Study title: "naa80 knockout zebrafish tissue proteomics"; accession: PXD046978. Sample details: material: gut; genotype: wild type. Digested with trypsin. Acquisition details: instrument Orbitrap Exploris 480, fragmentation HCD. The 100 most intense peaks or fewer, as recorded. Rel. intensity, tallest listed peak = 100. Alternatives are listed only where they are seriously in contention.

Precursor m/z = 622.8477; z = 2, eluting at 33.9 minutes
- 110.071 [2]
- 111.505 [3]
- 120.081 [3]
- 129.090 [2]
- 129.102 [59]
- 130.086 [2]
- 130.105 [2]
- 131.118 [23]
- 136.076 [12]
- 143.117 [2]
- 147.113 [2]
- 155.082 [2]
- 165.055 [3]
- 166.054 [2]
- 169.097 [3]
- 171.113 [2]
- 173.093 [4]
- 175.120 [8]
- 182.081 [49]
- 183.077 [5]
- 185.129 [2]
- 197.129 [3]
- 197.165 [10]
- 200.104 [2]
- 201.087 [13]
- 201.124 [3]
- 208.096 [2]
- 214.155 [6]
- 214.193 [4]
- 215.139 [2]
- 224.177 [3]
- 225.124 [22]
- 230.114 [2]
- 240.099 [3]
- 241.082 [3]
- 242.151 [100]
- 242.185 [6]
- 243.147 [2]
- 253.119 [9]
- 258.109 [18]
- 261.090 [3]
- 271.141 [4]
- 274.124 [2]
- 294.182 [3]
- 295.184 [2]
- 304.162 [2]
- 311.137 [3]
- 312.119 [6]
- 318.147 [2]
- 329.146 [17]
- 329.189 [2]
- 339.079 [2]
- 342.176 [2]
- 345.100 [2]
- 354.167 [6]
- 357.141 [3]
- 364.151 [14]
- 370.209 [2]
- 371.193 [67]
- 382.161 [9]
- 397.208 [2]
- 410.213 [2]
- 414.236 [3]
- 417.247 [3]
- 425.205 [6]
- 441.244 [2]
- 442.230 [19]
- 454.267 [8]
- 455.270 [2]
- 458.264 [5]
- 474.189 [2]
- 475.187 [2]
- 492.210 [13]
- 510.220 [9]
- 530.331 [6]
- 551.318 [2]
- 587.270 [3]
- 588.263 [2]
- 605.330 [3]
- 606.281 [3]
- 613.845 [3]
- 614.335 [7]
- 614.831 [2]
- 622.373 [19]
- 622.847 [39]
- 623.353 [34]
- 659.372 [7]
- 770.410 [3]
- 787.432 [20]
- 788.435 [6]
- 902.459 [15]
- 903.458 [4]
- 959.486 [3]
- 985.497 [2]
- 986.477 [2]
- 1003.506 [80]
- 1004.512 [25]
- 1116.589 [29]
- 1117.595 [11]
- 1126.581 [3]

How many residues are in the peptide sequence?
10 residues in total.

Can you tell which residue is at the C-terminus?
Arginine, symbol R.

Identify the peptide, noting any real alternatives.
1. KITDQEIIER [0.99]

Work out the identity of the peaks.
y1+ = 175.12; y2+ = 304.16; y3+ = 417.25; y4+ = 530.33; y5+ = 659.37; y6+ = 787.43; y7+ = 902.46; y8+ = 1003.51; y9+ = 1116.59; b2+ = 242.19; b4+ = 458.26; y6-NH3+ = 770.41; y8-H2O+ = 985.50; y8-NH3+ = 986.48; b2-H2O+ = 224.18; a2+ = 214.19; prec-H2O++ = 613.85; prec-NH3++ = 614.34; prec++ = 622.85; int. QEI = 371.19; prec-NH3++ M+1 = 614.83; prec++ M+1 = 623.35; y6+ M+1 = 788.44; y7+ M+1 = 903.46; y8+ M+1 = 1004.51; y9+ M+1 = 1117.60

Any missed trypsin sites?
It contains 1, located after K1.

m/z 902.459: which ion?
m/z: 902.459 | Ion: y7+ | Description: the last 7 residues (DQEIIER), charge 1+